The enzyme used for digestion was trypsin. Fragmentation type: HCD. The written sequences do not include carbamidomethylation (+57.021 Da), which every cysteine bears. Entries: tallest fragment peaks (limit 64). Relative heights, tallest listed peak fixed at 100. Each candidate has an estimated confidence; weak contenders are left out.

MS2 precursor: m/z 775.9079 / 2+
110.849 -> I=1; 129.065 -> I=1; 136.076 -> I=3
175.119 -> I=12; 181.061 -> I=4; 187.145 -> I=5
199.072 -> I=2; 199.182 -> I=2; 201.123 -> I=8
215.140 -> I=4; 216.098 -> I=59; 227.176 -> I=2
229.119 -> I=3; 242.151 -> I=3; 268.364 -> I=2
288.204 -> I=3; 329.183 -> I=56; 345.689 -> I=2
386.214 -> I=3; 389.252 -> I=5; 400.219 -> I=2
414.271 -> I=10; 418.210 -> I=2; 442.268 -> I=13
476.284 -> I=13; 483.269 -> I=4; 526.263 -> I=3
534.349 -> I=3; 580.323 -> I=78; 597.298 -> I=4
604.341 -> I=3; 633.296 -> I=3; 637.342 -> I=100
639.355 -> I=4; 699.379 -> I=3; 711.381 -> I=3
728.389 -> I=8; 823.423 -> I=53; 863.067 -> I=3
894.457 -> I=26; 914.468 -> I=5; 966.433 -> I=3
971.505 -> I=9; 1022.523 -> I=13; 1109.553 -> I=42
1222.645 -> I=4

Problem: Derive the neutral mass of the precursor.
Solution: (m/z − 1.00728) × 2 = 1549.801 Da.

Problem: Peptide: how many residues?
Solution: Residues: 15.

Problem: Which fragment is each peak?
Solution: y1 (175.119), y4 (386.214), y5 (483.269), y6 (580.323), y7 (637.342), y8 (823.423), y9 (894.457), y10 (1022.523), y11 (1109.553), b2 (216.098), b3 (329.183), b4 (442.268), b7 (728.389), b8 (914.468), b9 (971.505), b2-NH3 (199.072), b6-H2O (639.355), a4 (414.271), int(LI-CO) (199.182), int(IS) (201.123), int(LI) (227.176), int(QL) (242.151), int(ISQA) (400.219)

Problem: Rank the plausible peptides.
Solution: SQLISQAWGPPGGPR, probability 99%

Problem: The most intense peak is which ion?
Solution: Peak m/z 637.342 -> y7: the last 7 residues (GPPGGPR), charge 1+.